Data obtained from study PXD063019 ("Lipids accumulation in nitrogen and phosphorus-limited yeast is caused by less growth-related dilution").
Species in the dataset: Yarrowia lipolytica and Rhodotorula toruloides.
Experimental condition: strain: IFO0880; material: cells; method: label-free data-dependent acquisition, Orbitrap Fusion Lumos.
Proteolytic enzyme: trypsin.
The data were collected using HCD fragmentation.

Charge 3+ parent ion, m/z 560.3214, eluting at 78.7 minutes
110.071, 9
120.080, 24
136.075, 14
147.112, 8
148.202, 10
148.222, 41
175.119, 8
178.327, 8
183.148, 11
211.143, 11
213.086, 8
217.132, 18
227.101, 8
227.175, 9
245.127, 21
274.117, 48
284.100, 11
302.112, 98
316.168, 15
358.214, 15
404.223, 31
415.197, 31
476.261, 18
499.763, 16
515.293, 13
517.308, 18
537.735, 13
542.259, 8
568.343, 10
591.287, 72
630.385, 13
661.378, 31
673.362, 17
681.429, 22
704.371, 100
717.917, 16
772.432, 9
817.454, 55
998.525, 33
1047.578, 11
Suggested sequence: PFLPILPEVSAPDRK, firm, 99%
Elemental formula: C79H127N19O21
Monoisotopic mass: 1677.9454 Da
Backbone bonds with an ion: 8 of 14
Fragment annotation: y9 998.525; y12^2+ 661.378; immonium F 120.080; b6 681.429; b2 245.127; a2 217.132; y6 673.362; y9^2+ 499.763; y13^2+ 717.917; b3 358.214; y4 515.293; b5 568.343; y7 772.432; y1 147.112